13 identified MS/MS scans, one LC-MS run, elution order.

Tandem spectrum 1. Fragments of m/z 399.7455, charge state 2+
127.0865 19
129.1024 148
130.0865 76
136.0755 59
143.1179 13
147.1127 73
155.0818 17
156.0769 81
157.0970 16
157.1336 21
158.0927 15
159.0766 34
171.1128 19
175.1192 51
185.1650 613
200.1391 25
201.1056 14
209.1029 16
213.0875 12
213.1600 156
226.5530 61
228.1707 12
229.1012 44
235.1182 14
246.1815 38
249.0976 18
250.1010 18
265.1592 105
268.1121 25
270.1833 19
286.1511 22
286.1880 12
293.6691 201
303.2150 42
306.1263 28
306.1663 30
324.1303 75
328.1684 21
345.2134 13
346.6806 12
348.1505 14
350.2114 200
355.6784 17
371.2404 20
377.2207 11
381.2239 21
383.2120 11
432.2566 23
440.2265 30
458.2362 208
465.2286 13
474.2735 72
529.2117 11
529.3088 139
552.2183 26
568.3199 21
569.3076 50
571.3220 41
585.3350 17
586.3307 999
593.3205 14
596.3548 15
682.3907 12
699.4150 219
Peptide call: VLGPERK
Conf.: high, 99%
Elemental formula: C35H63N11O10
Calculated mass: 797.4759 Da
Intensity explained: 72%
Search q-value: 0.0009
Taxon: Fervidobacterium pennivorans
Peak assignments: y1 +K = 147.1127; y2 +R = 303.2150; y3 +E = 432.2566; y4 +P = 529.3088; y4++ = 265.1592; y5 +G = 586.3307; y5++ = 293.6691; y6 +L = 699.4150; y6++ = 350.2114; b2 +VL = 213.1600; b3 +G = 270.1833; y1-H2O = 129.1024; y1-NH3 = 130.0865; y2-NH3 = 286.1880; y5-H2O = 568.3199; y5-NH3 = 569.3076; y6-NH3 = 682.3907; a2 = 185.1650; internal-GP-CO = 127.0865; internal-LG-CO = 143.1179; internal-GP = 155.0818; internal-LG = 171.1128; internal-ER = 286.1511; internal-GPER = 440.2265

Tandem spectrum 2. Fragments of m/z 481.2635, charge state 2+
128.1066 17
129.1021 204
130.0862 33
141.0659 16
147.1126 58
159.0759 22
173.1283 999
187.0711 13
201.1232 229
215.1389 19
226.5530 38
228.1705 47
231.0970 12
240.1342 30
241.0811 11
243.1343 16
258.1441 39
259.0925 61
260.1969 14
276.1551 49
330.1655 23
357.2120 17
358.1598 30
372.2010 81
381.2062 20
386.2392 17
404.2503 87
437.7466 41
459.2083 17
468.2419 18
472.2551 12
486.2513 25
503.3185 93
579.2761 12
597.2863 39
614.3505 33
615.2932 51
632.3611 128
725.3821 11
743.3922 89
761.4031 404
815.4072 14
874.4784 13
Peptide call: SLEEVKEK
Conf.: high, 99%
Elemental formula: C41H72N10O16
Calculated mass: 960.5128 Da
Intensity explained: 90%
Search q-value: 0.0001
Taxon: Fervidobacterium pennivorans
Peak assignments: y1 +K = 147.1126; y2 +E = 276.1551; y3 +K = 404.2503; y4 +V = 503.3185; y5 +E = 632.3611; y6 +E = 761.4031; y6++ = 381.2062; y7++ +L = 437.7466; b2 +SL = 201.1232; b3 +E = 330.1655; b4 +E = 459.2083; b7 +VKE = 815.4072; y1-H2O = 129.1021; y1-NH3 = 130.0862; y2-H2O = 258.1441; y3-H2O = 386.2392; y5-H2O = 614.3505; y6-H2O = 743.3922; y6-H2O++ = 372.2010; a2 = 173.1283; prec-H2O++ = 472.2551; internal-LE-CO = 215.1389; internal-VK = 228.1705; internal-EE-CO = 231.0970; internal-EE-H2O = 241.0811; internal-LE = 243.1343; internal-EE = 259.0925; internal-EVK = 357.2120; internal-EEV = 358.1598

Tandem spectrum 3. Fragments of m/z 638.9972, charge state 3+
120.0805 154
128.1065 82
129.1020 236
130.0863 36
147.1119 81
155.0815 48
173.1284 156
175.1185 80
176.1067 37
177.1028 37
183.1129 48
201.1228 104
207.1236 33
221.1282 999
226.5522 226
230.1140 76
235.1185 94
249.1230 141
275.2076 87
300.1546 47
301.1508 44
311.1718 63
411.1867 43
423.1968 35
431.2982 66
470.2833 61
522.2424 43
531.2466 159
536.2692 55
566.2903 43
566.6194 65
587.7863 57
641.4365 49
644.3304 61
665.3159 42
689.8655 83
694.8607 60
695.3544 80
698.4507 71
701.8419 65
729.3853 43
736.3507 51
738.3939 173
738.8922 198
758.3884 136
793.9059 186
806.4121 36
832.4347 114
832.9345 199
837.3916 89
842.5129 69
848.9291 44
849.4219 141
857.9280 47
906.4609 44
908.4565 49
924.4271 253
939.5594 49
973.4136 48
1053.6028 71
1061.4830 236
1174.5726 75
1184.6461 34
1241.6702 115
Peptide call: VTQALDIIHSTAESHHR
Conf.: high, 99%
Elemental formula: C81H131N27O27
Calculated mass: 1913.9708 Da
Intensity explained: 36%
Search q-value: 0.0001
Taxon: Fervidobacterium pennivorans
Peak assignments: y1 +R = 175.1185; y4 +SHH = 536.2692; y5 +E = 665.3159; y6 +A = 736.3507; y7 +T = 837.3916; y8 +S = 924.4271; y9 +H = 1061.4830; y9++ = 531.2466; y10 +I = 1174.5726; y10++ = 587.7863; y11++ +I = 644.3304; y12++ +D = 701.8419; y13++ +L = 758.3884; y14++ +A = 793.9059; y15++ +Q = 857.9280; y16++ +T = 908.4565; b2 +VT = 201.1228; y9-H2O++ = 522.2424; y15-H2O++ = 848.9291; y15-NH3++ = 849.4219; b2-H2O = 183.1129; b3-H2O = 311.1718; a2 = 173.1284; internal-ALD = 300.1546; internal-TQA = 301.1508
Likely interfering peptide: TFSTPHGMGGPGSGPIGVKK, 3+, precursor 638.00. Ions: y1 = 147.1119; b2 = 249.1230; y2 = 275.2076; y4 = 431.2982; y6 = 641.4365; y7 = 698.4507; y9 = 842.5129; y10 = 939.5594; b10 = 973.4136; y12 = 1053.6028; y13 = 1184.6461; y14 = 1241.6702

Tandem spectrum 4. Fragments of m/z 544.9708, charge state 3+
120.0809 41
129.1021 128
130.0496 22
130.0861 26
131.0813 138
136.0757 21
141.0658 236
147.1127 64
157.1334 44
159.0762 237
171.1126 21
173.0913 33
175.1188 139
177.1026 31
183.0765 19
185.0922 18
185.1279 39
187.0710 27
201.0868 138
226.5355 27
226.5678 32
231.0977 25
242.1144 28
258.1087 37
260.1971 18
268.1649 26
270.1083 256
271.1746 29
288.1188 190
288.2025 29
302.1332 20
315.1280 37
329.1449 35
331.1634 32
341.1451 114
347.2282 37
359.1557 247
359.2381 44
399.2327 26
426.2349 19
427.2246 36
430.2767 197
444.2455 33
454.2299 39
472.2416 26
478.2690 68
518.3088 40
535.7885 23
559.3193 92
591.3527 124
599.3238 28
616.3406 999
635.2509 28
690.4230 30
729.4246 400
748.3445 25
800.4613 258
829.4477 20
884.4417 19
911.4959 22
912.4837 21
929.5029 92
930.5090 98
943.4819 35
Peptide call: KKEISENNVIMSIK
Conf.: fairly high, 90%
Elemental formula: C70H125N19O23S
Calculated mass: 1631.8916 Da
Intensity explained: 11%
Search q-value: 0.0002
Taxon: Fervidobacterium pennivorans
Peak assignments: y1 +K = 147.1127; y2 +I = 260.1971; y3 +S = 347.2282; y4 +M = 478.2690; y5 +I = 591.3527; y6 +V = 690.4230; b2++ +KK = 129.1021; b7 = 829.4477; b8 +N = 943.4819; b8++ = 472.2416; y1-NH3 = 130.0861
Likely interfering peptide: GTEAIGEAAIR, 2+, precursor 544.29. Ions: b2 = 159.0762; y1 = 175.1188; b3 = 288.1188; y2 = 288.2025; b4 = 359.1557; y3 = 359.2381; y4 = 430.2767; y5 = 559.3193; y6 = 616.3406; y7 = 729.4246; y8 = 800.4613; y9 = 929.5029

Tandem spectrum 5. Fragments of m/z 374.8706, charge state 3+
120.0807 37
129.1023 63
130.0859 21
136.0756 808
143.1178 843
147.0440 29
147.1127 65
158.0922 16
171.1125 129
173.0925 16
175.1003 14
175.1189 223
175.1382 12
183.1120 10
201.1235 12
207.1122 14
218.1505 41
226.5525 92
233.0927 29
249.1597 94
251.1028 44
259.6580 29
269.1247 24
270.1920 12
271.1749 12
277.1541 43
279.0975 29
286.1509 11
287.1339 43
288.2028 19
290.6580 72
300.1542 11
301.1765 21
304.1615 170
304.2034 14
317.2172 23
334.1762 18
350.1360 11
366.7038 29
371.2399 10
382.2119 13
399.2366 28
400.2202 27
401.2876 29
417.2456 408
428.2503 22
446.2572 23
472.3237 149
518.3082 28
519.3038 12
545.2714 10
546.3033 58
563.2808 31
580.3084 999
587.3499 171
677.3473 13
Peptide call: IREFMEVAK
Conf.: fairly high, 90%
Elemental formula: C50H83N13O14S
Calculated mass: 1121.5903 Da
Intensity explained: 9%
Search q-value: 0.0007
Taxon: Fervidobacterium pennivorans
Peak assignments: y1 +K = 147.1127; y2 +A = 218.1505; y3 +V = 317.2172; y4 +E = 446.2572; b2 +IR = 270.1920; b3 +E = 399.2366; b4 +F = 546.3033; b5 +M = 677.3473; y1-H2O = 129.1023; y1-NH3 = 130.0859; y2-NH3 = 201.1235; y4-H2O = 428.2503; b3-NH3 = 382.2119; a3 = 371.2399; a4 = 518.3082; F immonium = 120.0807

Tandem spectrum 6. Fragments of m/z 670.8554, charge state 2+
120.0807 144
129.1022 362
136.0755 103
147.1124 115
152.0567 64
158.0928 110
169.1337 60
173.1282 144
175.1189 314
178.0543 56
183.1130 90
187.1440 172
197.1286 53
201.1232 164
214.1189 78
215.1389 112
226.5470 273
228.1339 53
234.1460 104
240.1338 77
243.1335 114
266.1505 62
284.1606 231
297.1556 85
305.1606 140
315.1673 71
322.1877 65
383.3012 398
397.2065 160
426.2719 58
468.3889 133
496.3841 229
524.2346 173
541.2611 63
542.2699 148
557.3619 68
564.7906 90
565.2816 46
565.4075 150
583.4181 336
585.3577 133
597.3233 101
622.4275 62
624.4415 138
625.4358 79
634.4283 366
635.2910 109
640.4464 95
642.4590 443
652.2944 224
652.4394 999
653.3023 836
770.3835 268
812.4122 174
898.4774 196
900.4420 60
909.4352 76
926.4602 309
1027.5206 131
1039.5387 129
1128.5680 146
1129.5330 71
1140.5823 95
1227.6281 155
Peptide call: ISTLNSQSIYSK
Conf.: high, 99%
Elemental formula: C58H97N15O21
Calculated mass: 1339.6983 Da
Intensity explained: 23%
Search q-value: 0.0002
Taxon: Fervidobacterium pennivorans
Peak assignments: y1 +K = 147.1124; y2 +S = 234.1460; y3 +Y = 397.2065; y5 +SI = 597.3233; y7 +SQ = 812.4122; y8 +N = 926.4602; y9 +L = 1039.5387; y10 +T = 1140.5823; y11 +S = 1227.6281; b2 +IS = 201.1232; y1-H2O = 129.1022; y8-NH3 = 909.4352; b2-H2O = 183.1130; b3-H2O = 284.1606; a2 = 173.1282; Y immonium = 136.0755

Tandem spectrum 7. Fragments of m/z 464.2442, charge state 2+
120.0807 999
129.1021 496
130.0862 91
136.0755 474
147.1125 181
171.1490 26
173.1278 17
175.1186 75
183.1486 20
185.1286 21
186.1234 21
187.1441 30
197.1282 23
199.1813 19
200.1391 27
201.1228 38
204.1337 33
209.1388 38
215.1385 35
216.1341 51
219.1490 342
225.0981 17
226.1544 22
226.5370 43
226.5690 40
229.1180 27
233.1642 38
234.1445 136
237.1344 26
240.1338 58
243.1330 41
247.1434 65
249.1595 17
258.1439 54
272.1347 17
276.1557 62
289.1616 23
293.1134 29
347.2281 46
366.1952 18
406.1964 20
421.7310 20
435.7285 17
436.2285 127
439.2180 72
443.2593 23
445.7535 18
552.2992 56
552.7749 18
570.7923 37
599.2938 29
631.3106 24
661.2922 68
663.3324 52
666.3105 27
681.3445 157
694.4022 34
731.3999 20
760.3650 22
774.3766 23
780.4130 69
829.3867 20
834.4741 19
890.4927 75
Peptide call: FVELYEK
Conf.: high, 99%
Elemental formula: C45H66N8O13
Calculated mass: 926.4749 Da
Intensity explained: 69%
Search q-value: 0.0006
Taxon: Fervidobacterium pennivorans
Peak assignments: y1 +K = 147.1125; y2 +E = 276.1557; y3 +Y = 439.2180; y4 +L = 552.2992; y5 +E = 681.3445; y6 +V = 780.4130; b2 +FV = 247.1434; y1-H2O = 129.1021; y1-NH3 = 130.0862; y2-H2O = 258.1439; y5-H2O = 663.3324; a2 = 219.1490; internal-VE-CO = 201.1228; internal-EL-CO = 215.1385; internal-VE = 229.1180; internal-EL = 243.1330; internal-YE = 293.1134; internal-ELY = 406.1964; F immonium = 120.0807; Y immonium = 136.0755

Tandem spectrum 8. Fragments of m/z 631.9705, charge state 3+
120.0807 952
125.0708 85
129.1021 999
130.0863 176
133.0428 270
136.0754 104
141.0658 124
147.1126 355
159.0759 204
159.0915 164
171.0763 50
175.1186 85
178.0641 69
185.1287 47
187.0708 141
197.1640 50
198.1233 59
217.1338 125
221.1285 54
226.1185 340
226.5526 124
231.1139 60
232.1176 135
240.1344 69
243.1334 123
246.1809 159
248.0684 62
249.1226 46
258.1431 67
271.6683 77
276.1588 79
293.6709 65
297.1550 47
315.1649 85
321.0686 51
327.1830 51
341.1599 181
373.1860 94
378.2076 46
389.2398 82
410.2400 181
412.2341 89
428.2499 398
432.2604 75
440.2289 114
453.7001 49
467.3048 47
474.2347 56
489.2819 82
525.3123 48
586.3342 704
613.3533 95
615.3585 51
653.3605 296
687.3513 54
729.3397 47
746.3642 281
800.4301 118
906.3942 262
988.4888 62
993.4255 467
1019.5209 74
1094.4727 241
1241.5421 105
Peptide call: GEKLPQFTSC[Carbamidomethyl]C[Carbamidomethyl]PGWVK
Conf.: high, 99%
Elemental formula: C84H128N22O24S2
Calculated mass: 1892.8913 Da
Intensity explained: 81%
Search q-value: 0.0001
Taxon: Fervidobacterium pennivorans
Peak assignments: y1 +K = 147.1126; y2 +V = 246.1809; y3 +W = 432.2604; y4 +G = 489.2819; y5 +P = 586.3342; y5++ = 293.6709; y6 +C[Carbamidomethyl] = 746.3642; y7 +C[Carbamidomethyl] = 906.3942; y7++ = 453.7001; y8 +S = 993.4255; y9 +T = 1094.4727; y10 +F = 1241.5421; b2 +GE = 187.0708; b3 +K = 315.1649; b4 +L = 428.2499; b6 +PQ = 653.3605; b6++ = 327.1830; b7 +F = 800.4301; y1-H2O = 129.1021; y1-NH3 = 130.0863; y6-NH3 = 729.3397; b3-H2O = 297.1550; b4-H2O = 410.2400; a2 = 159.0759; internal-PQ-CO = 198.1233; internal-FT-CO = 221.1285; internal-PQ = 226.1185; internal-FT-H2O = 231.1139; internal-EK-H2O = 240.1344; internal-SC[Carbamidomethyl] = 248.0684; internal-FT = 249.1226; internal-EK = 258.1431; internal-C[Carbamidomethyl]C[Carbamidomethyl] = 321.0686; internal-PGW = 341.1599; internal-PQF = 373.1860; internal-PGWV = 440.2289; internal-PQFT = 474.2347; F immonium = 120.0807; C(cam) immonium = 133.0428; W immonium = 159.0915

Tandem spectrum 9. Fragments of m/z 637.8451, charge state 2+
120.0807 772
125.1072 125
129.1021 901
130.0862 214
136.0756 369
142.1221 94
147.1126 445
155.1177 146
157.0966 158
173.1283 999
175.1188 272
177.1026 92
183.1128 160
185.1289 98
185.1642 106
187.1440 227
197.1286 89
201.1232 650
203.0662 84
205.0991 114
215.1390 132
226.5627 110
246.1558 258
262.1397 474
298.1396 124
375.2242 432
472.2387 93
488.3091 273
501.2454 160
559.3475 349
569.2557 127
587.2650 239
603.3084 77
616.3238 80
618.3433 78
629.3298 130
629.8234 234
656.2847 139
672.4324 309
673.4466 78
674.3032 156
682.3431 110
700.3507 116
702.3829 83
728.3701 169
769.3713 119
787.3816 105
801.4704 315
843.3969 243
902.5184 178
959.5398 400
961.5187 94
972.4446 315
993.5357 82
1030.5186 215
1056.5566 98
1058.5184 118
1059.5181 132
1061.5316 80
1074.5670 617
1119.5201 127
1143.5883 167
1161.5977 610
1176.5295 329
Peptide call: LSDGTELAIIDK
Conf.: high, 99%
Elemental formula: C55H95N13O21
Calculated mass: 1273.6765 Da
Intensity explained: 55%
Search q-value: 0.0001
Taxon: Fervidobacterium pennivorans
Peak assignments: y1 +K = 147.1126; y2 +D = 262.1397; y3 +I = 375.2242; y4 +I = 488.3091; y5 +A = 559.3475; y6 +L = 672.4324; y7 +E = 801.4704; y8 +T = 902.5184; y9 +G = 959.5398; y10 +D = 1074.5670; y11 +S = 1161.5977; b2 +LS = 201.1232; b8 = 787.3816; y1-H2O = 129.1021; y1-NH3 = 130.0862; y10-H2O = 1056.5566; y11-H2O = 1143.5883; b2-H2O = 183.1128; b3-H2O = 298.1396; b8-H2O = 769.3713; a2 = 173.1283; prec-NH3++ = 629.3298; internal-LA = 185.1289; internal-SD = 203.0662
Likely interfering peptide: VGFEDNIYYR, 2+, precursor 638.30. Ions: b2 = 157.0966; y1 = 175.1188; y3 = 501.2454; y5 = 728.3701; y6 = 843.3969; y7 = 972.4446; y9 = 1176.5295

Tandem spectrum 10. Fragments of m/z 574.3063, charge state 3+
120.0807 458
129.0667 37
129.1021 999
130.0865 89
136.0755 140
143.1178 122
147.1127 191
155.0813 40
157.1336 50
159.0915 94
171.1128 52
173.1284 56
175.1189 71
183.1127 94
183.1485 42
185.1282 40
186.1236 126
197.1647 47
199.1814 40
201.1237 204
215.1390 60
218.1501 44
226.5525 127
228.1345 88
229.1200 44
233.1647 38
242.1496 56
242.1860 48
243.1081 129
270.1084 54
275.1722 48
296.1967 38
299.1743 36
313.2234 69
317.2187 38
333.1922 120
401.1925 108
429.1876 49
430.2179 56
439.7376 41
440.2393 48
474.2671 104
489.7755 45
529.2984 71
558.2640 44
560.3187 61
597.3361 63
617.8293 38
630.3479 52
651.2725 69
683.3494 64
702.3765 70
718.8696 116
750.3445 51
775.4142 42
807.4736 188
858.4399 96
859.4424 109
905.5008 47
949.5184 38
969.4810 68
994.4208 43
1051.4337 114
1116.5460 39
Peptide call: EVVM[Oxidation]NRLEFLGAAGKA
Conf.: fairly high, 90%
Elemental formula: C75H125N21O23S
Calculated mass: 1719.8978 Da
Intensity explained: 19%
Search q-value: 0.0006
Taxon: Fervidobacterium pennivorans
Peak assignments: y2 +KA = 218.1501; y3 +G = 275.1722; y6 +GAA = 474.2671; b2 +EV = 229.1200; b7 = 858.4399; b8-H2O = 969.4810; b9-H2O = 1116.5460; a2 = 201.1237; F immonium = 120.0807

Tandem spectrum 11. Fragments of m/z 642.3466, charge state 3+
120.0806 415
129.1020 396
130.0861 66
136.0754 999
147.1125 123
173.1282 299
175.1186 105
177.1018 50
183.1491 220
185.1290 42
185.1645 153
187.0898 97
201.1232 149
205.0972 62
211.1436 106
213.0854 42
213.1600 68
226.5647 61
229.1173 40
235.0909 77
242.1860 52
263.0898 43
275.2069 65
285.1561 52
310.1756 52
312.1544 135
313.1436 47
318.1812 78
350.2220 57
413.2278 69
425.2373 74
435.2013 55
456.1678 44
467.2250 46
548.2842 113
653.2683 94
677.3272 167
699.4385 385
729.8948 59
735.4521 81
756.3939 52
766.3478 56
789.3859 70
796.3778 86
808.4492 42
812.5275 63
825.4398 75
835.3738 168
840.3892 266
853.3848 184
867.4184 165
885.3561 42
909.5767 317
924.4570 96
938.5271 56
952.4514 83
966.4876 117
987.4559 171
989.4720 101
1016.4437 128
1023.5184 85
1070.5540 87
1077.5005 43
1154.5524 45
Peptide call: SRM[Oxidation]DFLSYPLPDVLKK
Conf.: high, 99%
Elemental formula: C88H141N21O25S
Calculated mass: 1924.0128 Da
Intensity explained: 62%
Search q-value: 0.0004
Taxon: Fervidobacterium pennivorans
Peak assignments: y1 +K = 147.1125; y2 +K = 275.2069; y6 = 699.4385; y6++ = 350.2220; y7 +L = 812.5275; y8 +P = 909.5767; b5 = 653.2683; b6 +L = 766.3478; b7 +S = 853.3848; b8 +Y = 1016.4437; y1-H2O = 129.1020; y1-NH3 = 130.0861; b7-CH4SO = 789.3859; b7-H2O = 835.3738; b8-CH4SO = 952.4514; internal-LS-CO = 173.1282; internal-PL-CO = 183.1491; internal-VL-CO = 185.1645; internal-LS = 201.1232; internal-PL = 211.1436; internal-PD = 213.0854; internal-VL = 213.1600; internal-PDV = 312.1544; internal-LPDV = 425.2373; F immonium = 120.0806; Y immonium = 136.0754
Likely interfering peptide: KIKPNEDIFYELMER, 3+, precursor 642.33. Ions: y1 = 175.1186; b2 = 242.1860; y3 = 435.2013; y4 = 548.2842; y5 = 677.3272; b7 = 825.4398; y6 = 840.3892; b8 = 938.5271; y7 = 987.4559

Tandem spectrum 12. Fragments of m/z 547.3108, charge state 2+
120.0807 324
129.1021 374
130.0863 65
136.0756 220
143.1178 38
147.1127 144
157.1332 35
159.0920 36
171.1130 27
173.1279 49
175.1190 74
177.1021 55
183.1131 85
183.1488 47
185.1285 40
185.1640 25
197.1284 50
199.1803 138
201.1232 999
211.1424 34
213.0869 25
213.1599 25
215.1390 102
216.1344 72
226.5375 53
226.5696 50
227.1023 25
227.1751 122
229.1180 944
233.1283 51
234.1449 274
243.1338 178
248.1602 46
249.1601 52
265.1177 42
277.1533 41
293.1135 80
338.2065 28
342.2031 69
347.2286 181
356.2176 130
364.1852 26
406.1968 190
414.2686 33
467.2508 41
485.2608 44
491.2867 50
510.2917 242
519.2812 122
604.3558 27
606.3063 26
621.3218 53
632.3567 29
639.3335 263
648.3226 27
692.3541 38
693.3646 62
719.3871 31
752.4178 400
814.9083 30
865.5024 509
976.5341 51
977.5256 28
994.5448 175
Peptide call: VEILEYLSK
Conf.: high, 99%
Elemental formula: C51H84N10O16
Calculated mass: 1092.6067 Da
Intensity explained: 80%
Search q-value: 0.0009
Taxon: Fervidobacterium pennivorans
Peak assignments: y1 +K = 147.1127; y2 +S = 234.1449; y3 +L = 347.2286; y4 +Y = 510.2917; y5 +E = 639.3335; y6 +L = 752.4178; y7 +I = 865.5024; y8 +E = 994.5448; b2 +VE = 229.1180; b3 +I = 342.2031; y1-H2O = 129.1021; y1-NH3 = 130.0863; y2-H2O = 216.1344; y5-H2O = 621.3218; y8-H2O = 976.5341; y8-NH3 = 977.5256; a2 = 201.1232; internal-IL-CO = 199.1803; internal-EI-CO = 215.1390; internal-IL = 227.1751; internal-EI = 243.1338; internal-YL-CO = 249.1601; internal-EY-CO = 265.1177; internal-YL = 277.1533; internal-EY = 293.1135; internal-EIL-H2O = 338.2065; internal-EIL = 356.2176; internal-YLS = 364.1852; internal-LEY = 406.1968; internal-EILE = 485.2608; internal-ILEY = 519.2812; Y immonium = 136.0756

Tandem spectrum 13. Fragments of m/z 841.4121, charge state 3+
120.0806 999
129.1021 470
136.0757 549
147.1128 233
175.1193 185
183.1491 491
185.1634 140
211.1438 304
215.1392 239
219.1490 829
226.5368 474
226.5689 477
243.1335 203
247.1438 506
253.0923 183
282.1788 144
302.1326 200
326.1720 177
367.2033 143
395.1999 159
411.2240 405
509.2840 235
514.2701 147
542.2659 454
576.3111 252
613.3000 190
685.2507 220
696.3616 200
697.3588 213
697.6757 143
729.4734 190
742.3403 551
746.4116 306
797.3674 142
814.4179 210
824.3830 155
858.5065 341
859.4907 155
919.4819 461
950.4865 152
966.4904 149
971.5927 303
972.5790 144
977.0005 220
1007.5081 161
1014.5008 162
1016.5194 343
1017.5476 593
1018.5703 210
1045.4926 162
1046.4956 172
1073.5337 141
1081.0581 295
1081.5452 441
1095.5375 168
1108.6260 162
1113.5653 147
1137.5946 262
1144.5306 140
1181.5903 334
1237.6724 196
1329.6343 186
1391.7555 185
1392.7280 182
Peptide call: SDVMHDPLMC[Carbamidomethyl]VEHLEALGILSR
Conf.: fairly high, 90%
Elemental formula: C107H176N30O34S3
Calculated mass: 2521.2127 Da
Intensity explained: 15%
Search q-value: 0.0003
Taxon: Fervidobacterium pennivorans
Peak assignments: y1 +R = 175.1193; y7 = 729.4734; y8 +E = 858.5065; y9 +L = 971.5927; y10 +H = 1108.6260; y11 +E = 1237.6724; y14++ +MC[Carbamidomethyl]V = 814.4179; y16++ +PL = 919.4819; y17++ +D = 977.0005; b3 +SDV = 302.1326; b6 +MHD = 685.2507

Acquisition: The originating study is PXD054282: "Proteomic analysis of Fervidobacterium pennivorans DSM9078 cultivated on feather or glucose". The material is from Fervidobacterium pennivorans DSM 9078. Recorded for this sample: strain: DSM 9078; genome: CP003260. Protein digestion was performed with trypsin. Measured on Orbitrap Exploris 480.